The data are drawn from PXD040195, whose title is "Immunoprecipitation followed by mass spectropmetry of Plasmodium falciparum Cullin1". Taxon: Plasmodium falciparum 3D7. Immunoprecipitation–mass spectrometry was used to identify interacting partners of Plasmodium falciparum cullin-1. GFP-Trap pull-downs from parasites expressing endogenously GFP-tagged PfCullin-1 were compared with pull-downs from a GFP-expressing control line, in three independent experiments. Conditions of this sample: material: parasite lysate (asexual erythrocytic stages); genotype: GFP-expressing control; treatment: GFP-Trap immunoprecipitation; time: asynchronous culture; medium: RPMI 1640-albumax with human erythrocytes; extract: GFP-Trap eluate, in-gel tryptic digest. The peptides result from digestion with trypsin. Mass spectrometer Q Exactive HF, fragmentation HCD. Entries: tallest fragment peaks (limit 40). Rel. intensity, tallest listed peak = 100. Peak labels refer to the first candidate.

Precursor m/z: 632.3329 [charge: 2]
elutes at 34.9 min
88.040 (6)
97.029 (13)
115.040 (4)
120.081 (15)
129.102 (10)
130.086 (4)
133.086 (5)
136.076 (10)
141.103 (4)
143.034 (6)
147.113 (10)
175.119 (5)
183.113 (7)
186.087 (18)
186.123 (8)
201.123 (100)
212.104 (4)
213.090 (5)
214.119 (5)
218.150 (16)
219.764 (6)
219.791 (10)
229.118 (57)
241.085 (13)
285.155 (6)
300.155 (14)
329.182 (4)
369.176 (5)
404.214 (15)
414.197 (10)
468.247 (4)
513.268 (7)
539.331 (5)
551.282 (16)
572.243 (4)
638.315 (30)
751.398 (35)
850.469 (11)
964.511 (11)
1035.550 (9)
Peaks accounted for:
88.040: a1
120.081: Imm-F
129.102: y1-18
130.086: y1-17
147.113: y1
186.087: int. AN
186.123: int. NV-28
201.123: a2
214.119: int. NV
218.150: y2
229.118: b2
285.155: int. ANV
300.155: b3
329.182: y3-18
404.214: y4
414.197: b4
513.268: b5
551.282: y5
638.315: y6
751.398: y7
850.469: y8
964.511: y9
1035.550: y10
Candidates:
  DLANVLSFGEAK (almost certain, 99%)
PTMs: none
Formula: C56H90N14O19
Theoretical neutral mass: 1262.6507 Da
Intensity explained: 79%
Source protein: Plasmepsin III (PMIII, Q8IM15)
Protein's organism: Plasmodium falciparum
Neutral mass: 1262.651 Da